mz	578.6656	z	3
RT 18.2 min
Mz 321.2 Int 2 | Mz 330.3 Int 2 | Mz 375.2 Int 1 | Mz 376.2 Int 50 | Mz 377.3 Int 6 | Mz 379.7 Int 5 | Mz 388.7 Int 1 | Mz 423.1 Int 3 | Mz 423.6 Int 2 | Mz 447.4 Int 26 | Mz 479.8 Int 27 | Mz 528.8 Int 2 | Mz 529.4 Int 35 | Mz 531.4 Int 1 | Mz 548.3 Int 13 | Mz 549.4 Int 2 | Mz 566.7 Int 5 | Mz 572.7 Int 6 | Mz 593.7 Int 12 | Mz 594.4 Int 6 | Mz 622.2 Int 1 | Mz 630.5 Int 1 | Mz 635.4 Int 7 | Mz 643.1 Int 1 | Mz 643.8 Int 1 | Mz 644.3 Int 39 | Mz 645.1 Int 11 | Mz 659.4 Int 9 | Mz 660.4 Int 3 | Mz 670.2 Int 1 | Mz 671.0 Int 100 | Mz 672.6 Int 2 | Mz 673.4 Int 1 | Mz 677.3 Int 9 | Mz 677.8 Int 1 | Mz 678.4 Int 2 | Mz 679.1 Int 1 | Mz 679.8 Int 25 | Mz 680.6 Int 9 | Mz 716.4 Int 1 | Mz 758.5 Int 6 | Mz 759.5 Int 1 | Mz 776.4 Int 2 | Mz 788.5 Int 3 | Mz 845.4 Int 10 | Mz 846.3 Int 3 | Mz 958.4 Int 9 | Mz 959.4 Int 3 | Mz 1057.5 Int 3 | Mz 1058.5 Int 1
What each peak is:
  376.2 y1
  377.3 y1 13C
  423.1 b6(2+)
  447.4 y2
  479.8 b7(2+)
  529.4 b8(2+)
  548.3 y3
  549.4 y3 13C
  572.7 parent-H2O(3+)
  593.7 b9(2+)
  635.4 b10-H2O(2+)
  644.3 b10(2+)
  659.4 y4-H2O
  671.0 b11-H2O(2+)
  677.3 y4
  679.8 b11(2+)
  716.4 b5
  758.5 y5-H2O
  759.5 y5-H2O 13C
  776.4 y5
  845.4 b6
  846.3 b6 13C
  958.4 b7
  959.4 b7 13C
  1057.5 b8
  1058.5 b8 13C
First choice: (+229.16)-DQATAEIVETAK(+229.16)
Certainty: 99%
Elemental formula: C69[13C]8H130N16[15N]2O26
Calculated mass: 1732.9613 Da
Error: +7.9 ppm
Intensity explained: 86%
Bond coverage: 7 of 11
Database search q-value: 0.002
Protein: Small ribosomal subunit protein uS10 (rpsJ, P0A7R7)
Organism: Escherichia coli
Cleavage: one end was not made by the enzyme
Order taken from the database: D1-A5

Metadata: The biological source of the sample is Escherichia coli. The sample: strain: DH5-alpha; material: cell lysate digest; medium: LB broth. Digestion of the proteins employed trypsin. Fragment spectra were generated by CID and measured on Orbitrap Fusion. MS2 resolution: low (0.5 m/z tolerance).